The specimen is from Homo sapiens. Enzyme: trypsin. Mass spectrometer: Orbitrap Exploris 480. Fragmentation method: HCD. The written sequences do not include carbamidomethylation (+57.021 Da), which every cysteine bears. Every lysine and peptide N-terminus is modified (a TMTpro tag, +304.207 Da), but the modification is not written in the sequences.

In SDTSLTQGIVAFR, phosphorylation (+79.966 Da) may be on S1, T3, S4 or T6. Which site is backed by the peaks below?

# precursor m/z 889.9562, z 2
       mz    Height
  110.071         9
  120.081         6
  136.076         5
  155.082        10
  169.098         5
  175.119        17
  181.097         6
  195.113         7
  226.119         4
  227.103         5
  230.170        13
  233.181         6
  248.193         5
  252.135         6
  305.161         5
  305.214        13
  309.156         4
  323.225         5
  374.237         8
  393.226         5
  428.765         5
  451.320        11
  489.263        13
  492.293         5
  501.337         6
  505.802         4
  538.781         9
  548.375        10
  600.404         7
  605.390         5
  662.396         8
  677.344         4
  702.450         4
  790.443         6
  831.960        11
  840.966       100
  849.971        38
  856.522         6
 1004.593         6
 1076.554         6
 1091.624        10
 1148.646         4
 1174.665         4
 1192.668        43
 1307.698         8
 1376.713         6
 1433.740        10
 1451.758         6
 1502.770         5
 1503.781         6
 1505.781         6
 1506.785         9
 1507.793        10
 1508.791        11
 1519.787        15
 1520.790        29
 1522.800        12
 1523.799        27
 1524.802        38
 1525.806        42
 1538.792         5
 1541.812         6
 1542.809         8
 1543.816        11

The signal assigned to y11 at 1192.668 and y12 at 1307.698 is compatible with S1 and not with T3. Modification at S1 explains y10 at 1091.624, y11 at 1192.668 and y12 at 1307.698; modification at S4 does not. The observation of y10 at 1091.624, y11 at 1192.668 and y12 at 1307.698 is consistent with S1 and inconsistent with T6. The location is S1: S[Phospho]DTSLTQGIVAFR.

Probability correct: 99%
Ions assigned: 175.119 = y1 +R | 393.226 = y3 +AF | 492.293 = y4 +V | 662.396 = y6 +GI | 1004.593 = y9 +LTQ | 1091.624 = y10 +S | 1192.668 = y11 +T | 1307.698 = y12 +D | 305.161 = y2-NH3 | 1174.665 = y11-H2O | 489.263 = b2-H3PO4 | 677.344 = b4-H3PO4 | 1076.554 = b8-H3PO4 | 840.966 = prec-H3PO4^2 | 120.081 = imm F | 305.214 = tag ion